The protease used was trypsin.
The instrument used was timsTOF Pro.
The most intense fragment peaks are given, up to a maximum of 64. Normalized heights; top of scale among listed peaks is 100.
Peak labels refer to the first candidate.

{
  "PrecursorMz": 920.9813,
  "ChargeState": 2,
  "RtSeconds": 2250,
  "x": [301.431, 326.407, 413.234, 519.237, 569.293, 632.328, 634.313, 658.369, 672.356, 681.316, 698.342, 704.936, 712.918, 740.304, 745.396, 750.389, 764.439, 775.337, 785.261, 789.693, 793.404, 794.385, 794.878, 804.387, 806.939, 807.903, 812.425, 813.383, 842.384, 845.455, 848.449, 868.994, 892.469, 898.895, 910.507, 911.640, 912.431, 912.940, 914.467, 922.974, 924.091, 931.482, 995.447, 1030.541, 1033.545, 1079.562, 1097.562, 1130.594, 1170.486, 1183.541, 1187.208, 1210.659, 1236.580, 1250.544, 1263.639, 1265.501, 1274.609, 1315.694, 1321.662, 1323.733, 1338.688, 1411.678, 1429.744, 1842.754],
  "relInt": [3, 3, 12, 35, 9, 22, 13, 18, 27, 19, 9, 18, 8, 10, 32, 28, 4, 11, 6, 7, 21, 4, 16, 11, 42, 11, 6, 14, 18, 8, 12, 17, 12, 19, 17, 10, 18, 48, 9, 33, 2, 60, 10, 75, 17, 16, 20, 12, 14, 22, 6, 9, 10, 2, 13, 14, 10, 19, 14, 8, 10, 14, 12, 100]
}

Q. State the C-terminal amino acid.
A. It is lysine (K).

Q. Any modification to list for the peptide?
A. None.

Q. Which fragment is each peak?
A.
1030.541,y10
931.482,y9
519.237,y5
745.396,y7
750.389,y15 2+
632.328,y6
681.316,b7-NH3
910.507,b9
413.234,b4
807.903,y16 2+
698.342,b7

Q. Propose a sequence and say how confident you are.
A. {"LIDANGNIVGELIEGDAK": "firm"}

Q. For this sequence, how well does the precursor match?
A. Expected m/z 920.9862; deviation -5.3 ppm.

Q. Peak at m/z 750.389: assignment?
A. m/z 750.389 is identified as y15 2+, representing the last 15 residues (ANGNIVGELIEGDAK), charge 2+.

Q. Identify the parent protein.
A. DUF6987 domain-containing protein (PDIGIT_LOCUS2175, A0A9W4U4K5), residues 821 to 838.

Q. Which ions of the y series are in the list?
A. y5, y6, y7, y9, y10, y15 and y16.